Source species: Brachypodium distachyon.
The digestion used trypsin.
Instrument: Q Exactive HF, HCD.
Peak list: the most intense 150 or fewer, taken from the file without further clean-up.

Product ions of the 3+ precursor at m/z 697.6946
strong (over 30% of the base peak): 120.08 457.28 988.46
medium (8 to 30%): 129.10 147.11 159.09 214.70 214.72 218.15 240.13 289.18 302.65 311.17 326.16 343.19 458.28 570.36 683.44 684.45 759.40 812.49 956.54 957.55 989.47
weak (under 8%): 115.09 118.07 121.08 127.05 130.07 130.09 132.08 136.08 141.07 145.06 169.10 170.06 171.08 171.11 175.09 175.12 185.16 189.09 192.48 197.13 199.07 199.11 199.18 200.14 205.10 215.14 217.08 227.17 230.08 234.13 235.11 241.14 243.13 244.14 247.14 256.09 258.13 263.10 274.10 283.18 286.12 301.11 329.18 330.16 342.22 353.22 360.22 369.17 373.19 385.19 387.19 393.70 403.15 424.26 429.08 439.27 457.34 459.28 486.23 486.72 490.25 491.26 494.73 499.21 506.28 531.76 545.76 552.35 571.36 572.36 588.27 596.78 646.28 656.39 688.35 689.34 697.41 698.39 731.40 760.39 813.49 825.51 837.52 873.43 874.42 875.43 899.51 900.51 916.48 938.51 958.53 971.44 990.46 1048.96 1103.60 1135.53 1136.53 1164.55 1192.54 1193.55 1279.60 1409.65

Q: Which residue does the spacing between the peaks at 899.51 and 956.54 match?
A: Between the peaks lies a gap of 57.03, matching glycine (G), for which the residue mass is 57.02.

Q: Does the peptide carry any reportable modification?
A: No modification to report.

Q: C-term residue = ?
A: Residue: lysine (K).

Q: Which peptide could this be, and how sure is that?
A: WRFPTANDFGSEIIPAAAK [0.99]

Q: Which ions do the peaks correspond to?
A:
- 120.08: imm(F)
- 121.08: imm(F) 13C
- 127.05: int. GS-H2O
- 129.10: y1-H2O
- 130.09: y1-NH3
- 145.06: int. GS
- 147.11: y1
- 159.09: imm(W)
- 169.10: int. PA
- 171.11: int. PT-CO
- 189.09: int. SE-CO
- 199.07: int. SE-H2O
- 199.11: int. PT
- 199.18: int. II-CO
- 200.14: y2-H2O
- 205.10: int. FG
- 215.14: int. EI-CO
- 217.08: int. SE
- 218.15: y2
- 227.17: int. II
- 230.08: int. ND
- 235.11: int. DF-CO
- 240.13: int. PAA
- 241.14: int. PAA 13C
- 243.13: int. EI
- 256.09: int. GSE-H2O
- 263.10: int. DF
- 274.10: int. GSE
- 289.18: y3
- 301.11: int. AND
- 311.17: int. PAAA
- 326.16: b2-NH3
- 330.16: int. SEI
- 343.19: b2
- 353.22: int. IPAA
- 360.22: y4
- 387.19: int. GSEI
- 457.28: y5
- 458.28: y5 13C
- 486.23: b8-NH3++
- 486.72: b8-NH3++ 13C
- 490.25: b3
- 491.26: b3 13C
- 494.73: b8++
- 499.21: int. PTAND
- 570.36: y6
- 571.36: y6 13C
- 588.27: b10-NH3++
- 596.78: b10++
- 646.28: int. PTANDF
- 683.44: y7
- 684.45: y7 13C
- 688.35: b5
- 731.40: a6
- 759.40: b6
- 812.49: y8
- 813.49: y8 13C
- 873.43: b7
- 899.51: y9
- 900.51: y9 13C
- 956.54: y10
- 957.55: y10 13C
- 971.44: b8-NH3
- 988.46: b8
- 989.47: b8 13C
- 990.46: b8 13C2
- 1103.60: y11
- 1135.53: b9
- 1136.53: b9 13C
- 1192.54: b10
- 1193.55: b10 13C
- 1279.60: b11

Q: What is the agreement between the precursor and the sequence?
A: The theoretical m/z is 697.6935, which gives an error of +1.6 ppm.

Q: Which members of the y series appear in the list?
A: y1, y2, y3, y4, y5, y6, y7, y8, y9, y10 and y11.

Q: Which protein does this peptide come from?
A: Glucose-1-phosphate adenylyltransferase (LOC100839765, I1GNL6), residues 301 to 319.